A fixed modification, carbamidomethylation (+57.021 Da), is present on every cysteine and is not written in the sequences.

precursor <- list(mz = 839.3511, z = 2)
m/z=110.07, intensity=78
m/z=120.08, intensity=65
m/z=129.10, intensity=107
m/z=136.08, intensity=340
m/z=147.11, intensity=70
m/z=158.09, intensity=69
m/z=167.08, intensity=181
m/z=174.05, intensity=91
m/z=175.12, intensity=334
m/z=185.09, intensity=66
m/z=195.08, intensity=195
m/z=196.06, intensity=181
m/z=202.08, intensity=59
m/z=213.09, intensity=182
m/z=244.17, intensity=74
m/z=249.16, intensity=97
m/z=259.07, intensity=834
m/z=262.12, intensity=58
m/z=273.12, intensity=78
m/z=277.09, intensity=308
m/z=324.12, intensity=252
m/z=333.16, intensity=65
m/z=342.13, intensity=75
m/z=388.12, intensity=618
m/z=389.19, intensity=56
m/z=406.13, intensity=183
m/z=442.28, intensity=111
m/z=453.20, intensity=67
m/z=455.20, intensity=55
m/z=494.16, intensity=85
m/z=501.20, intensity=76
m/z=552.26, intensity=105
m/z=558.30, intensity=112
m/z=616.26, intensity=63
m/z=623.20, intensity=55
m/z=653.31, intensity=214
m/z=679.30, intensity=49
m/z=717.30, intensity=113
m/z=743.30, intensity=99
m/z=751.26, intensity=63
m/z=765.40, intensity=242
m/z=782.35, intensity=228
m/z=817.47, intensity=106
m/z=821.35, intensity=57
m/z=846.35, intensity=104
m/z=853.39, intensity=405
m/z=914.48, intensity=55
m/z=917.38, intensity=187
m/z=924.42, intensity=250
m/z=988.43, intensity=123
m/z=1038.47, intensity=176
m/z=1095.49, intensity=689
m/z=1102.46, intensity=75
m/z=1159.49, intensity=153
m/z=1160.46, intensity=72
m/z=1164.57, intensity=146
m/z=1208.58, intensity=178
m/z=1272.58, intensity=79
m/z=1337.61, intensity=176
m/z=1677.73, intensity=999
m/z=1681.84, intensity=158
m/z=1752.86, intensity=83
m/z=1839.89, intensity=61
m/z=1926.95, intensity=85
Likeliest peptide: EM[+15.9949]ELGNAAETYMM[+15.9949]R, uncertain; else EM[+15.9949]ELGNAAETYM[+15.9949]MR, uncertain
Same sequence; the site is what is uncertain.
Measured neutral mass: 1676.688 Da
Ion assignments (first sequence):
b2-H2O 259.07
y10-CH4SO 1095.49
b3-H2O 388.12
y7-CH4SO 853.39
Y immonium 136.08
y1 175.12
b2 277.09
y8-CH4SO 924.42
y6-CH4SO 782.35
y5-CH4SO 653.31
y7 917.38
b3 406.13
b2-CH4SO 213.09
y11-CH4SO 1208.58
y12-CH4SO 1337.61
y9-CH4SO 1038.47
y10 1159.49
y8 988.43
y5 717.30
y4-CH4SO 552.26
y6 846.35
b7-H2O 743.30
y11 1272.58
b4-H2O 501.20
b3-CH4SO 342.13
y9 1102.46
y1-NH3 158.09
y3 453.20
y4 616.26
y3-CH4SO 389.19

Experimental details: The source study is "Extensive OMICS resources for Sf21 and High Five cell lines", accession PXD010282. The study's record names Spodoptera frugiperda and Trichoplusia ni. The enzyme used for digestion was trypsin. The peak lists were processed by MaxQuant, which moves fragments of known charge to their 1+ m/z.